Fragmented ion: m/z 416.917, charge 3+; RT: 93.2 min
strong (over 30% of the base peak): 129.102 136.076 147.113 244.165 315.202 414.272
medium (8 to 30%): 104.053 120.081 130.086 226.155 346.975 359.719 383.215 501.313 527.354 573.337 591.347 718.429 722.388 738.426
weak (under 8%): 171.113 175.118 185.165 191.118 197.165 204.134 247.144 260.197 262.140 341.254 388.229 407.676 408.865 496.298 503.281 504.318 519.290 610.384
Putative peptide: KVIYSMLVAPK
Estimated confidence: 99%
Modified residues: none
Formula: C59H101N13O14S
Backbone bonds with an ion: 8 of 10
Source protein: Protein TolB (NAMH_0327, B9L7Z2)
Position in protein: 129-139
Order not fixed by the main ion series: K1-I3
Peak identities:
y2	244.165
imm(Y)	136.076
y3	315.202
y1	147.113
y4	414.272
y1-18	129.102
y5	527.354
b6	722.388
b5	591.347
y1-17	130.086
y2-18	226.155
imm(M)	104.053
b5-18	573.337
b3	341.254
internal VA	171.113
b4	504.318

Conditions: Sample: Nautilia sp. PV-1. Enzyme used for proteolysis: trypsin. Measurements were performed with Q Exactive HF as the instrument.